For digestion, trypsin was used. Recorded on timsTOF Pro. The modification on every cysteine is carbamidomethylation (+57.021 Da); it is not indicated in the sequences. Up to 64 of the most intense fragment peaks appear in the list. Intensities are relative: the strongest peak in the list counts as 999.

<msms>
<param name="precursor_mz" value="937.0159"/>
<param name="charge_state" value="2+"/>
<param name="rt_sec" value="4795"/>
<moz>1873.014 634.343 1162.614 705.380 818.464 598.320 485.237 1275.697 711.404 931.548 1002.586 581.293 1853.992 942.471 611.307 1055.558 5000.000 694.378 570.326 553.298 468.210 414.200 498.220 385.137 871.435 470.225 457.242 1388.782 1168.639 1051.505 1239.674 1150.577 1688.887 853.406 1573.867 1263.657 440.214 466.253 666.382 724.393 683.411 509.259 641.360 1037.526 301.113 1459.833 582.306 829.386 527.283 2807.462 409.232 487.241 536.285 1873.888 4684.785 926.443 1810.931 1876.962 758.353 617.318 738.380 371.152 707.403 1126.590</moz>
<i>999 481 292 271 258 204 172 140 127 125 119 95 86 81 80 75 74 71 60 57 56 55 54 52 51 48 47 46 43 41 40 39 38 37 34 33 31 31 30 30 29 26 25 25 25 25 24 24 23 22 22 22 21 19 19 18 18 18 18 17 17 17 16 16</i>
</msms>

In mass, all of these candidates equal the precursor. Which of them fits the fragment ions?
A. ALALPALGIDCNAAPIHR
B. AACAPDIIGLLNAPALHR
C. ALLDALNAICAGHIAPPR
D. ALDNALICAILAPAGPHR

It is D, ALDNALICAILAPAGPHR.

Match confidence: very high, 99%
Labelled peaks: [(409.232, "y3"), (466.253, "y4"), (634.343, "y6"), (705.380, "y7"), (818.464, "y8"), (931.548, "y9"), (1002.586, "y10"), (1162.614, "y11"), (1275.697, "y12"), (1388.782, "y13"), (1459.833, "y14"), (1573.867, "y15"), (1688.887, "y16"), (414.200, "b4"), (485.237, "b5"), (598.320, "b6"), (711.404, "b7"), (871.435, "b8"), (942.471, "b9"), (1055.558, "b10"), (1168.639, "b11"), (1239.674, "b12"), (617.318, "y6-NH3"), (468.210, "b5-NH3"), (581.293, "b6-NH3"), (694.378, "b7-NH3"), (457.242, "a5"), (570.326, "a6"), (683.411, "a7"), (1873.014, "precursor"), (301.113, "internal-DNA")]